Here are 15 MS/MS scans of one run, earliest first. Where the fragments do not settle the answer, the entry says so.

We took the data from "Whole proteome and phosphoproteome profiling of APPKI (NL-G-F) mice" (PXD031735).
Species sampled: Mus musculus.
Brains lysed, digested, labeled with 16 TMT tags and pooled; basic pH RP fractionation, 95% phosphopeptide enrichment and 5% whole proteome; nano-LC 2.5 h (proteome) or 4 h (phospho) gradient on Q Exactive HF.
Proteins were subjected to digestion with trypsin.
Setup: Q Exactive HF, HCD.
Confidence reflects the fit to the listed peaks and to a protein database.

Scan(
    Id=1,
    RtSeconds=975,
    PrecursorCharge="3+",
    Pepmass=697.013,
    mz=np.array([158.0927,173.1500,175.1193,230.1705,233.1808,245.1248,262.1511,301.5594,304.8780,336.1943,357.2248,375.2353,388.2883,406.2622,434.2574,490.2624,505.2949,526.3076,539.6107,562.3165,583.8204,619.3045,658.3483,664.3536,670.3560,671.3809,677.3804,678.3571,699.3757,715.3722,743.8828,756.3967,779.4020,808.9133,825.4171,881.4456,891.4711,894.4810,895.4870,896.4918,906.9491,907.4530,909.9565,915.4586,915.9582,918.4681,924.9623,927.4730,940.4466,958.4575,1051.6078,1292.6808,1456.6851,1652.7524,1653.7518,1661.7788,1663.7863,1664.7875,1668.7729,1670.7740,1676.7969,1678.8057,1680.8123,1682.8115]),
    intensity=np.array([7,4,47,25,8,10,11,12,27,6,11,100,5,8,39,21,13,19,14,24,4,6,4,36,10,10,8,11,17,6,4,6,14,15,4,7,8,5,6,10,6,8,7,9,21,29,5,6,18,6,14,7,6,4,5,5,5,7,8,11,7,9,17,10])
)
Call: [TMTpro]-EAGHGS[Phospho]DK[TMTpro]EDISR
ID confidence: 99%
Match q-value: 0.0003 | Observed mass: 2088.017 Da | Order taken from the database: none
Assignments: 375.2353 -> y3, 175.1193 -> y1, 434.2574 -> b1, 664.3536 -> prec-H3PO4+++, 562.3165 -> b3, 490.2624 -> y4, 526.3076 -> y6++, 940.4466 -> b7-H3PO4, 699.3757 -> b4, 808.9133 -> b10-H3PO4++, 779.4020 -> y12-H3PO4++, 1051.6078 -> y6, 505.2949 -> b2, 262.1511 -> y2, 357.2248 -> y3-H2O, 245.1248 -> y2-NH3, 671.3809 -> a4, 406.2622 -> a1, 677.3804 -> int(DK[TMTpro]E), 158.0927 -> y1-NH3, 1292.6808 -> y9-H3PO4, 756.3967 -> b5, 619.3045 -> y5, 715.3722 -> y10-H3PO4++, 743.8828 -> y11-H3PO4++, 825.4171 -> b6-H3PO4, 583.8204 -> y7++

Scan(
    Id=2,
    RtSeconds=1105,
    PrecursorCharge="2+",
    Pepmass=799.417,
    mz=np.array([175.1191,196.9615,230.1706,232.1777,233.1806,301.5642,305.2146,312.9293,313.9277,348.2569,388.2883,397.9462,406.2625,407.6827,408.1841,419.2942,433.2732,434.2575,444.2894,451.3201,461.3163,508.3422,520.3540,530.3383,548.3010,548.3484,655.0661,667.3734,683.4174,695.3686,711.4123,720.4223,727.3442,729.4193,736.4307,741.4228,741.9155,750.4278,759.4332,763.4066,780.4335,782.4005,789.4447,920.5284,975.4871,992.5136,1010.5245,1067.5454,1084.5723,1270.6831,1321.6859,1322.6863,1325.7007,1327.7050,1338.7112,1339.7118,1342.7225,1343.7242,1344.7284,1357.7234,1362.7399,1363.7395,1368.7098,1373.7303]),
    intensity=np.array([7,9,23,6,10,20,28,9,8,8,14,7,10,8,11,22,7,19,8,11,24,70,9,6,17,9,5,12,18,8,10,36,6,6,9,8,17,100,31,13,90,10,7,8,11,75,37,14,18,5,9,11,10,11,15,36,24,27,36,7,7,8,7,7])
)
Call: [TMTpro]-RSYS[Phospho]PDGK[TMTpro]
ID confidence: 99%
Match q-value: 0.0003 | Observed mass: 1596.819 Da | Order taken from the database: P5-D6
Assignments: 750.4278 -> prec-H3PO4++, 780.4335 -> b4-H3PO4, 992.5136 -> b6-H3PO4, 508.3422 -> y2, 720.4223 -> y4, 305.2146 -> whole tag, 461.3163 -> b1, 683.4174 -> a3, 451.3201 -> y1, 711.4123 -> b3, 520.3540 -> a2, 548.3484 -> b2, 789.4447 -> y5-H3PO4, 530.3383 -> b2-H2O

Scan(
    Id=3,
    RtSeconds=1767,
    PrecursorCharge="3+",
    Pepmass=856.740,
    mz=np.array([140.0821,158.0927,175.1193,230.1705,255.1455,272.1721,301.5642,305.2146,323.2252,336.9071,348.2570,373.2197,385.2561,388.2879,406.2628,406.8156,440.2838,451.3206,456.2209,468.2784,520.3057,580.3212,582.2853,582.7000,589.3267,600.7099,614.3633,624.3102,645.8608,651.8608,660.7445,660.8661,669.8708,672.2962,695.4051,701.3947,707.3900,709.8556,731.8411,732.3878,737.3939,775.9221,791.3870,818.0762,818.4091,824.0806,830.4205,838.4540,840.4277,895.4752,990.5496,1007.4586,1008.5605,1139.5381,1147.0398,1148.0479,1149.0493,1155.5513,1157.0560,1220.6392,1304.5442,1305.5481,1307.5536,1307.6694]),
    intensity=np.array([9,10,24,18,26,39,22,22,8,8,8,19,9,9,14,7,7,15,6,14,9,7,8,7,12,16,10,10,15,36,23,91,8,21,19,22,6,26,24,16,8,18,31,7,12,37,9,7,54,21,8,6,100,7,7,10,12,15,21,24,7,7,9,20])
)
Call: [TMTpro]-TNS[Phospho]SDSERSPDLGHSTQIPR
ID confidence: 70%
Lower-ranked matches: [TMTpro]-TNSS[Phospho]DSERSPDLGHSTQIPR - 25%
Same sequence; the site is what is uncertain.
Observed mass: 2567.198 Da
Assignments under the best match: 1008.5605 -> y9, 840.4277 -> y15++, 272.1721 -> y2, 824.0806 -> prec-H3PO4+++, 791.3870 -> b5-H3PO4, 255.1455 -> y2-NH3, 1220.6392 -> y11, 175.1193 -> y1, 731.8411 -> b11-H3PO4++, 701.3947 -> y6, 305.2146 -> whole tag, 895.4752 -> y8, 1307.6694 -> y12, 732.3878 -> y13++, 406.2628 -> b1, 589.3267 -> b3-H3PO4, 158.0927 -> y1-NH3, 614.3633 -> y5, 385.2561 -> y3, 520.3057 -> b2, 582.2853 -> b8-H3PO4++, 990.5496 -> y9-H2O, 838.4540 -> y7, 1007.4586 -> b7-H3PO4, 456.2209 -> int(RSPD)

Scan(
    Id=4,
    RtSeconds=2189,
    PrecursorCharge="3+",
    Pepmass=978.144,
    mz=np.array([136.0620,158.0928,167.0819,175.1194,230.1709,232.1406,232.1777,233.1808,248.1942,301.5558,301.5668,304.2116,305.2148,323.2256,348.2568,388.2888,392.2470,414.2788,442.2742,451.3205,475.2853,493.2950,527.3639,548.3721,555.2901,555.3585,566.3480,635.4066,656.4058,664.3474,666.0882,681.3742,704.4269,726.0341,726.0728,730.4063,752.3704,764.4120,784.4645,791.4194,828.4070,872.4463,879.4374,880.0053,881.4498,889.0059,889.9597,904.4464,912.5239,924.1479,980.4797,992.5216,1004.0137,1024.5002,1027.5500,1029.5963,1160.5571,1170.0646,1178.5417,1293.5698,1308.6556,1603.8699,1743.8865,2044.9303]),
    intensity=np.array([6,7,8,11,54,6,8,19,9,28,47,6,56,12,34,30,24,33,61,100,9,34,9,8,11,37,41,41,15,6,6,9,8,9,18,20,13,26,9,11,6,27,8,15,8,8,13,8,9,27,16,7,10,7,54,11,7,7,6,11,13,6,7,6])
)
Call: [TMTpro]-HLTQQDTRPAEQS[Phospho]LDM[Oxidation]DDK[TMTpro]
ID confidence: 98%
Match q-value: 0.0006 | Observed mass: 2931.410 Da | Order taken from the database: T7-E11, Q12-D15
Assignments: 451.3205 -> y1, 442.2742 -> b1, 305.2148 -> whole tag, 1027.5500 -> b6, 566.3480 -> y2, 555.3585 -> b2, 414.2788 -> a1, 764.4120 -> y4-CH4SO, 656.4058 -> b3, 889.9597 -> b13-H3PO4++, 791.4194 -> b11++, 1004.0137 -> b15-H3PO4++, 681.3742 -> y3, 527.3639 -> a2, 784.4645 -> b4, 912.5239 -> b5, 879.4374 -> y5-CH4SO, 904.4464 -> y13-H3PO4++, 992.5216 -> y6-CH4SO, 664.3474 -> y3-NH3, 828.4070 -> y4

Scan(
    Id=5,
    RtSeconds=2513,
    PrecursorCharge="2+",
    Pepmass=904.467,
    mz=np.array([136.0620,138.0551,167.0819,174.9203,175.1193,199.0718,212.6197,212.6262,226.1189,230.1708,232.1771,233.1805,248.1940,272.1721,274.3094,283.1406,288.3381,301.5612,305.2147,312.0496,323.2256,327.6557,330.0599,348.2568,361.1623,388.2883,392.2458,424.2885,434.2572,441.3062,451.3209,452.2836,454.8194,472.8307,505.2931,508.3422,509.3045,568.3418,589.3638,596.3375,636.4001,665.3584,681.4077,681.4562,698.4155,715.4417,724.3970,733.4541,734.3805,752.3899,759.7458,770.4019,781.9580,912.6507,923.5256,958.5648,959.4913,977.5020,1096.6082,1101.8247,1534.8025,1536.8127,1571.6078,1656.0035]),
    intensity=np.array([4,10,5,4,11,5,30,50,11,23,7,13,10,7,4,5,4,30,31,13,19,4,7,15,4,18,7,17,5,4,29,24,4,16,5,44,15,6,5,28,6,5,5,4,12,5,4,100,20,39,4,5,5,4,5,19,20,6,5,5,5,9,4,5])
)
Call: [TMTpro]-FGSSS[Phospho]PQPQGK[TMTpro]
ID confidence: 80%
Lower-ranked matches: [TMTpro]-FGSS[Phospho]SPQPQGK[TMTpro] - 15%
Same sequence; the site is what is uncertain.
Observed mass: 1806.919 Da
Assignments under the best match: 733.4541 -> y4, 508.3422 -> y2, 752.3899 -> b5-H3PO4, 305.2147 -> whole tag, 451.3209 -> y1, 596.3375 -> b3, 452.2836 -> b1, 958.5648 -> y6, 424.2885 -> a1, 509.3045 -> b2, 568.3418 -> a3, 636.4001 -> y3, 977.5020 -> b7-H3PO4, 283.1406 -> int(PQG), 665.3584 -> b4-H2O, 715.4417 -> y4-H2O

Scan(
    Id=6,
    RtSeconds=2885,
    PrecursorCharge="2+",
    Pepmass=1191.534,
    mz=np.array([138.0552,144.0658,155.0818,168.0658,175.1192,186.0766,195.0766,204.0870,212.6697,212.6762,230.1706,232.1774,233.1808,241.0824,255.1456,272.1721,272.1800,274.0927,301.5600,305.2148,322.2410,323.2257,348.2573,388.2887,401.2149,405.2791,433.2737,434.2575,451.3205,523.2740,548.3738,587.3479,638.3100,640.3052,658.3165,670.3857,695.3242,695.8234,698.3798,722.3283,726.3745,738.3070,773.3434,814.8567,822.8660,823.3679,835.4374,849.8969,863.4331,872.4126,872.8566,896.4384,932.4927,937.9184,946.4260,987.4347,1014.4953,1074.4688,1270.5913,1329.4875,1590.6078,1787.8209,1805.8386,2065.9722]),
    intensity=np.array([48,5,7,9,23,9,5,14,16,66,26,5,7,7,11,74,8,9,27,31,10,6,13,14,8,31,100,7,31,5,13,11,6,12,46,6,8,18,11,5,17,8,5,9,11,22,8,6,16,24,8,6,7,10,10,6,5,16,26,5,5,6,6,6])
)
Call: [TMTpro]-QPGM[Oxidation]GPGS[Phospho]PVSDVDQEEPR
ID confidence: 99%
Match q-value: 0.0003 | Observed mass: 2381.053 Da | Order taken from the database: P2-G3, M4-S8, P9-V10, Q15-E16
Assignments: 433.2737 -> b1, 272.1721 -> y2, 658.3165 -> y5, 305.2148 -> whole tag, 405.2791 -> a1, 1270.5913 -> y11, 872.4126 -> y7, 175.1192 -> y1, 1074.4688 -> y9, 640.3052 -> y5-H2O, 255.1456 -> y2-NH3, 587.3479 -> b3, 401.2149 -> y3, 670.3857 -> b4-CH4SO, 987.4347 -> y8, 773.3434 -> y6, 1014.4953 -> b8-H3PO4

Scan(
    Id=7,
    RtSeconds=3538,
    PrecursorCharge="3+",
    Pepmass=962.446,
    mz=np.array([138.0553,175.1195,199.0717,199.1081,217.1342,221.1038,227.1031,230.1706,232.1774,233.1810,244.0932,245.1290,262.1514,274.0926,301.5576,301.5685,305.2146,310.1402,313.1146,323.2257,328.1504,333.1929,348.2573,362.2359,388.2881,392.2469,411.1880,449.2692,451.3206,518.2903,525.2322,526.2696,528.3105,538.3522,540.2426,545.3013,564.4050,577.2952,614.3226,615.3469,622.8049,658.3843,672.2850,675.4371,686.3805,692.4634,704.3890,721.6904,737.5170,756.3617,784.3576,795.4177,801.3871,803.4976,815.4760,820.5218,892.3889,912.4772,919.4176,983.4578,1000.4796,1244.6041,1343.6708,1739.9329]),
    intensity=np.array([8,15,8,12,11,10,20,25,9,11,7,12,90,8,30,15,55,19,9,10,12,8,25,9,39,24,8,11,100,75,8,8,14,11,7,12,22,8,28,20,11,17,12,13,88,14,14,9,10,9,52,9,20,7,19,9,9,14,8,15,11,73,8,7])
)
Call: [TMTpro]-SGS[Phospho]PAPETTNESVPFAQHSSLDSR
ID confidence: 99%
Observed mass: 2884.316 Da | Order taken from the database: S3-A5, P6-S12, P14-F15, A16-Q17, H18-S19, S20-D22
Assignments: 262.1514 -> y2, 686.3805 -> b5-H3PO4, 518.2903 -> b3-H3PO4, 1244.6041 -> y11, 305.2146 -> whole tag, 784.3576 -> b5, 392.2469 -> b1, 801.3871 -> y7, 615.3469 -> b4-H3PO4, 227.1031 -> int(PE), 310.1402 -> int(PET-H2O), 983.4578 -> y9-NH3, 175.1195 -> y1, 912.4772 -> b7-H3PO4, 245.1290 -> int(PF), 328.1504 -> int(PET), 672.2850 -> int(PETTNE), 199.1081 -> int(PE-CO), 217.1342 -> int(PF-CO), 449.2692 -> b2, 622.8049 -> y11++, 1000.4796 -> y9, 756.3617 -> a5, 1343.6708 -> y12, 577.2952 -> y5, 244.0932 -> int(NE)

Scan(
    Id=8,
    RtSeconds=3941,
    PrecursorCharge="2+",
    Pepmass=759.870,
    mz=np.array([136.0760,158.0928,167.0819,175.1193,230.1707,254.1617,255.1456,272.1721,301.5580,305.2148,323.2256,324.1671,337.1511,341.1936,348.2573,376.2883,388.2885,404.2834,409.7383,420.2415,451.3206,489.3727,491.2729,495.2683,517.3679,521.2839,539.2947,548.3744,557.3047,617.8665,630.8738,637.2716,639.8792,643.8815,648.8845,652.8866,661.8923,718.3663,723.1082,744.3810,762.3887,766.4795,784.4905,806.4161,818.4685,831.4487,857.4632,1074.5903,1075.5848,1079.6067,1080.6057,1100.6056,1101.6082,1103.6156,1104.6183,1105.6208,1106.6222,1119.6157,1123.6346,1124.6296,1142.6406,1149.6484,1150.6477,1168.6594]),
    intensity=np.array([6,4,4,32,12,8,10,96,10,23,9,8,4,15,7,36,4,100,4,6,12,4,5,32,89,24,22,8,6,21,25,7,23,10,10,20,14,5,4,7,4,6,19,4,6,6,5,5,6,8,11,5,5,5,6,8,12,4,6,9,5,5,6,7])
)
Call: [TMTpro]-VLPTS[Phospho]PTS[Phospho]PR
ID confidence: 95%
Lower-ranked matches: [TMTpro]-VLPT[Phospho]SPTS[Phospho]PR - 5%
Same sequence; the site is what is uncertain.
Observed mass: 1517.725 Da | Order taken from the database: P3-S5, P6-S8
Assignments under the best match: 404.2834 -> b1, 272.1721 -> y2, 517.3679 -> b2, 376.2883 -> a1, 175.1193 -> y1, 305.2148 -> whole tag, 539.2947 -> y5-H3PO4, 784.4905 -> b5-H3PO4, 341.1936 -> y3-H3PO4, 255.1456 -> y2-NH3, 254.1617 -> y2-H2O, 637.2716 -> y5, 158.0928 -> y1-NH3, 489.3727 -> a2

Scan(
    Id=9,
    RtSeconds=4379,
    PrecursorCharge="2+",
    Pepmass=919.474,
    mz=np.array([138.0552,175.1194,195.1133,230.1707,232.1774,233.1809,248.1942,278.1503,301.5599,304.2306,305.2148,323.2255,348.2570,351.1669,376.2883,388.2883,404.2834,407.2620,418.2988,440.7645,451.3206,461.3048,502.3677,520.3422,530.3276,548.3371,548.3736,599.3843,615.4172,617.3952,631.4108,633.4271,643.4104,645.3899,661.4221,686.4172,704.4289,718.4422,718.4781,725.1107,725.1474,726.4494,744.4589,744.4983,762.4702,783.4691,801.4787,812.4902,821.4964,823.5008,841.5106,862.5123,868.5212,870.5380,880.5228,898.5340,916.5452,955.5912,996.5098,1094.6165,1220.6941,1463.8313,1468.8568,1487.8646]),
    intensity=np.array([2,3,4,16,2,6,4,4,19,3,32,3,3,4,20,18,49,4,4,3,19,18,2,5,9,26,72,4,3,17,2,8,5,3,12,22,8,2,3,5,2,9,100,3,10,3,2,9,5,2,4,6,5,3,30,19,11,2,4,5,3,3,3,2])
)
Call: [TMTpro]-VGSLT[Phospho]PPSS[Phospho]PK[TMTpro]
ID confidence: 95%
Observed mass: 1836.933 Da | Order taken from the database: P6-S9
Assignments: 744.4589 -> b5-H3PO4, 548.3736 -> y2, 404.2834 -> b1, 305.2148 -> whole tag, 548.3371 -> b3, 376.2883 -> a1, 451.3206 -> y1, 898.5340 -> y6-H3PO4, 461.3048 -> b2, 617.3952 -> y3-H3PO4, 661.4221 -> b4, 530.3276 -> b3-H2O, 633.4271 -> a4, 704.4289 -> y4-H3PO4, 643.4104 -> b4-H2O, 520.3422 -> a3, 996.5098 -> y6, 841.5106 -> b6-H3PO4, 195.1133 -> int(PP), 801.4787 -> y5-H3PO4

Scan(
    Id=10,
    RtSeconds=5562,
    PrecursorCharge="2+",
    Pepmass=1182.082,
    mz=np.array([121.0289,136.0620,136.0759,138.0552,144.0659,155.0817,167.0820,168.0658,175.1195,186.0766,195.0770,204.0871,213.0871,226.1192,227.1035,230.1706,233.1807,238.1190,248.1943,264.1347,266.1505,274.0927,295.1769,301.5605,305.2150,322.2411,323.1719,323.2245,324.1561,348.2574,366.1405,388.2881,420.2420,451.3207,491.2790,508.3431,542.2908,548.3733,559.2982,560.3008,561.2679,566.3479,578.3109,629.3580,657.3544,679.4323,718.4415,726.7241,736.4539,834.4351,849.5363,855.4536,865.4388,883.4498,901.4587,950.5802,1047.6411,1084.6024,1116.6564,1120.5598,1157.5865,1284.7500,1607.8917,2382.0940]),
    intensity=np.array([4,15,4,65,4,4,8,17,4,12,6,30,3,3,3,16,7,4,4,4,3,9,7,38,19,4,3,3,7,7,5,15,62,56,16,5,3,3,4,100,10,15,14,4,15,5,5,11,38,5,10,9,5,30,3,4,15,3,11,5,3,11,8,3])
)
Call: [TMTpro]-DAS[Phospho]PPEPAS[Phospho]PTIGLDK[TMTpro]
ID confidence: 99%
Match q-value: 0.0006 | Observed mass: 2362.149 Da | Order taken from the database: S3-S9
Assignments: 560.3008 -> b3-H3PO4, 420.2420 -> b1, 451.3207 -> y1, 736.4539 -> y4, 883.4498 -> b6-H3PO4, 305.2150 -> whole tag, 491.2790 -> b2, 657.3544 -> b4-H3PO4, 566.3479 -> y2, 1047.6411 -> y7, 1284.7500 -> y10-H3PO4, 1116.6564 -> y8-H3PO4, 849.5363 -> y5, 1607.8917 -> y13-H3PO4, 324.1561 -> int(PPE), 679.4323 -> y3, 718.4415 -> y4-H2O, 950.5802 -> y6, 227.1035 -> int(PE)

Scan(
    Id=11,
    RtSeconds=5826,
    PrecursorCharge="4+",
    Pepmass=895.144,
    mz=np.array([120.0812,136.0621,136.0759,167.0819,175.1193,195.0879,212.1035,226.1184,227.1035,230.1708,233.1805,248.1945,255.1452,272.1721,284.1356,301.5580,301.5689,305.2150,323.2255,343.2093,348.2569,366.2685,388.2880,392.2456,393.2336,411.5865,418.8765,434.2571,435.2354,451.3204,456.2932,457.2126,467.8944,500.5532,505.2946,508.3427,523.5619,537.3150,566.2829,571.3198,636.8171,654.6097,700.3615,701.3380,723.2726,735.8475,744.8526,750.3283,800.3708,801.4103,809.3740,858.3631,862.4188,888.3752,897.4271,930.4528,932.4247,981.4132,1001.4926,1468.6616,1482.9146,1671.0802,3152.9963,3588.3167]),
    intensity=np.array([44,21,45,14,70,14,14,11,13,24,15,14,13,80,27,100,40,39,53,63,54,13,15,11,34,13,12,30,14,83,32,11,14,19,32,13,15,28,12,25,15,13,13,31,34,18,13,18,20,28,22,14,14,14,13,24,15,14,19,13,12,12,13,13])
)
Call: [TMTpro]-RTDS[Phospho]THSSNESEYTFSSEFAETEDIAPR
ID confidence: 35%
Lower-ranked matches: [TMTpro]-RTDST[Phospho]HSSNESEYTFSSEFAETEDIAPR - 20%; [TMTpro]-RTDSTHS[Phospho]SNESEYTFSSEFAETEDIAPR - 20%; [TMTpro]-RTDSTHSS[Phospho]NESEYTFSSEFAETEDIAPR - 10%
Same sequence; the site is what is uncertain.
Observed mass: 3576.547 Da
Assignments under the best match: 272.1721 -> y2, 175.1193 -> y1, 343.2093 -> y3, 136.0759 -> Y immonium, 120.0812 -> F immonium, 305.2150 -> whole tag, 456.2932 -> y4, 701.3380 -> b10-H3PO4++, 801.4103 -> y7, 571.3198 -> y5, 930.4528 -> y8, 809.3740 -> b12-H3PO4++, 1001.4926 -> y9, 500.5532 -> b10+++, 750.3283 -> b10++, 636.8171 -> b9-H3PO4++, 981.4132 -> b14-H2O++, 858.3631 -> b12++, 744.8526 -> b11-H3PO4++, 255.1452 -> y2-NH3, 700.3615 -> y6, 457.2126 -> y8-NH3++

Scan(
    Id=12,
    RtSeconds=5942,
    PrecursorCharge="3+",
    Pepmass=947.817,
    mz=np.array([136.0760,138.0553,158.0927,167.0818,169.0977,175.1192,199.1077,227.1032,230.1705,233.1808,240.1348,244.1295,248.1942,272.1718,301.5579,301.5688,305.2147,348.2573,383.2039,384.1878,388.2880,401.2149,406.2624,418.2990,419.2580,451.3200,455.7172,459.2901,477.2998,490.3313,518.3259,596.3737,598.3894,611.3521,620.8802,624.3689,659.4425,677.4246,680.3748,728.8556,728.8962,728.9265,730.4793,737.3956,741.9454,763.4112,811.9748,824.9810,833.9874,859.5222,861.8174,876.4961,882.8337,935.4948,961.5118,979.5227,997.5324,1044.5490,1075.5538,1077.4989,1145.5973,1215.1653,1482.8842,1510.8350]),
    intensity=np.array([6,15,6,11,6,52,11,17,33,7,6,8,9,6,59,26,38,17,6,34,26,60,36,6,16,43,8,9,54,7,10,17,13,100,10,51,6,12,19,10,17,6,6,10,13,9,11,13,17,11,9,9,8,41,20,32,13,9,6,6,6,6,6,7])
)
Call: [TMTpro]-TAFPSK[TMTpro]LETT[Phospho]PTTS[Phospho]PLPER
ID confidence: 70%
Lower-ranked matches: [TMTpro]-TAFPSK[TMTpro]LET[Phospho]TPTTS[Phospho]PLPER - 25%
Same sequence; the site is what is uncertain.
Observed mass: 2840.429 Da
Assignments under the best match: 611.3521 -> y5, 401.2149 -> y3, 477.2998 -> b2, 175.1192 -> y1, 624.3689 -> b3, 305.2147 -> whole tag, 406.2624 -> b1, 384.1878 -> y3-NH3, 979.5227 -> y9-H3PO4, 680.3748 -> y6-H3PO4, 833.9874 -> b10-H3PO4++, 596.3737 -> a3, 227.1032 -> int(PE), 741.9454 -> b8++, 677.4246 -> b7++, 199.1077 -> int(PT), 859.5222 -> int(PSK[TMTpro]LE), 620.8802 -> b6++, 459.2901 -> b2-H2O, 1482.8842 -> b8, 730.4793 -> int(PSK[TMTpro]L), 1077.4989 -> y9, 383.2039 -> y3-H2O, 158.0927 -> y1-NH3

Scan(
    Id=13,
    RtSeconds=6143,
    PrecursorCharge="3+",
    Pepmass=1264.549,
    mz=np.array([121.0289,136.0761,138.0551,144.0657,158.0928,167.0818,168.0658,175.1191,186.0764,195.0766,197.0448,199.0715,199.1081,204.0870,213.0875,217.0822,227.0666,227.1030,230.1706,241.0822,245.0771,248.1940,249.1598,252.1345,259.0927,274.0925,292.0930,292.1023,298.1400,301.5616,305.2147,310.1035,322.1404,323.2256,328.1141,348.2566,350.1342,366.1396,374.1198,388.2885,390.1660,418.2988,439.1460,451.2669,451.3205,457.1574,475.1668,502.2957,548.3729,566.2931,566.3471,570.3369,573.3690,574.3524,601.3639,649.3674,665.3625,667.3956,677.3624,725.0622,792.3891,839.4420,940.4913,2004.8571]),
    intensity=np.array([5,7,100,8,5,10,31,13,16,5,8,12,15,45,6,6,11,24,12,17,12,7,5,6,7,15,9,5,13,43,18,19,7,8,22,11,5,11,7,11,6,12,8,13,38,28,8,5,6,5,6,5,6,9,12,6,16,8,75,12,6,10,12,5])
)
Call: [TMTpro]-M[Oxidation]NVPET[Phospho]M[Oxidation]NEVLDMSDDEGEDAITGDTDK[TMTpro]
ID confidence: 45%
Lower-ranked matches: [TMTpro]-M[Oxidation]NVPET[Phospho]MNEVLDM[Oxidation]SDDEGEDAITGDTDK[TMTpro] - 30%; [TMTpro]-M[Oxidation]NVPETM[Oxidation]NEVLDMS[Phospho]DDEGEDAITGDTDK[TMTpro] - 15%
Same sequence; the site is what is uncertain.
Observed mass: 3790.625 Da
Assignments under the best match: 451.3205 -> y1, 305.2147 -> whole tag, 665.3625 -> b3, 940.4913 -> y6, 601.3639 -> b3-CH4SO, 839.4420 -> y5, 667.3956 -> y3, 566.3471 -> y2, 502.2957 -> b2-CH4SO, 566.2931 -> b2

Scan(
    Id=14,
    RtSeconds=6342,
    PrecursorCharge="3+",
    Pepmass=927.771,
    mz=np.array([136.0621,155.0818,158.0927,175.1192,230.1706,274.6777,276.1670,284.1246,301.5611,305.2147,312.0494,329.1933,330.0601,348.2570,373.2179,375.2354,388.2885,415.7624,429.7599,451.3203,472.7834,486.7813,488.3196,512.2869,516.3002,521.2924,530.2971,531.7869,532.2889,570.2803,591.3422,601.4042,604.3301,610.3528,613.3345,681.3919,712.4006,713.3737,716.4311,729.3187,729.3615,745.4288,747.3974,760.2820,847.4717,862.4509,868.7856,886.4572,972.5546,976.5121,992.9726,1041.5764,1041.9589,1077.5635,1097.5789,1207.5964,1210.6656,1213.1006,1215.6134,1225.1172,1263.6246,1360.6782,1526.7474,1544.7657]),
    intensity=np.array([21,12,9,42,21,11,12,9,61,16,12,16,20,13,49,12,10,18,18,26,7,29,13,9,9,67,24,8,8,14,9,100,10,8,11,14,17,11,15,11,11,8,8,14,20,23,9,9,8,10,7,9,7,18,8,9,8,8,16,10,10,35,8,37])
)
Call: [TMTpro]-SRQS[Phospho]LNS[Phospho]PSPGETEMDLLVTR
ID confidence: 85%
Lower-ranked matches: [TMTpro]-S[Phospho]RQSLNS[Phospho]PSPGETEMDLLVTR - 10%
Same sequence; the site is what is uncertain.
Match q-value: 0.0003 | Observed mass: 2780.291 Da | Order taken from the database: S1-R2, Q3-S7, P8-S9, G11-E12
Assignments under the best match: 601.4042 -> y5, 373.2179 -> b4-H3PO4++, 175.1192 -> y1, 1544.7657 -> y14, 1360.6782 -> y12, 486.7813 -> b6-H3PO4++, 847.4717 -> y7, 1077.5635 -> y9, 429.7599 -> b5-H3PO4++, 305.2147 -> whole tag, 716.4311 -> y6, 570.2803 -> b7-H3PO4++, 488.3196 -> y4, 375.2354 -> y3, 276.1670 -> y2, 155.0818 -> int(PG), 274.6777 -> b2++, 976.5121 -> y8, 1263.6246 -> y11, 158.0927 -> y1-NH3, 284.1246 -> int(PGE), 972.5546 -> b6-H3PO4, 1526.7474 -> y14-H2O, 745.4288 -> b4-H3PO4, 1041.9589 -> b16-H3PO4++

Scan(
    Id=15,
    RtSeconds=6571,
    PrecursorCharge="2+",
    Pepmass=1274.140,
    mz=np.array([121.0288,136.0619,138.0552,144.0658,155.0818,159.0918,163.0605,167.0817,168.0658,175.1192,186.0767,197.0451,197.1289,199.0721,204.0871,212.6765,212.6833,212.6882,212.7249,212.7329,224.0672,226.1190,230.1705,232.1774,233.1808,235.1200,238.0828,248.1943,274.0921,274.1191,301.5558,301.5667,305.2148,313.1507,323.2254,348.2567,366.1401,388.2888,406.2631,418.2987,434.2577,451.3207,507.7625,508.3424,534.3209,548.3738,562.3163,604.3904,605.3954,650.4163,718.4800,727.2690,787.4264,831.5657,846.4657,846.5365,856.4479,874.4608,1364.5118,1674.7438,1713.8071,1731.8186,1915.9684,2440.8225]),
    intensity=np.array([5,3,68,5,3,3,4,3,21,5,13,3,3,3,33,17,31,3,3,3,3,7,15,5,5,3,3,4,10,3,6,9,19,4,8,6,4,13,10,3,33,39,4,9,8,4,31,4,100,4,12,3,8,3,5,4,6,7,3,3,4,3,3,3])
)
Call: [TMTpro]-EQPQSS[Phospho]SGESWELLPGK[TMTpro]
ID confidence: 35%
Lower-ranked matches: [TMTpro]-EQPQSSS[Phospho]GESWELLPGK[TMTpro] - 30%; [TMTpro]-EQPQSSSGES[Phospho]WELLPGK[TMTpro] - 30%
Same sequence; the site is what is uncertain.
Observed mass: 2546.265 Da
Assignments under the best match: 605.3954 -> y3, 451.3207 -> y1, 434.2577 -> b1, 562.3163 -> b2, 305.2148 -> whole tag, 718.4800 -> y4, 406.2631 -> a1, 508.3424 -> y2, 787.4264 -> b4, 534.3209 -> a2, 226.1190 -> int(QP), 874.4608 -> b5, 856.4479 -> b5-H2O, 846.4657 -> a5, 313.1507 -> int(PQS), 155.0818 -> int(PG), 159.0918 -> W immonium, 1731.8186 -> b13-H3PO4, 831.5657 -> y5, 274.1191 -> int(SW)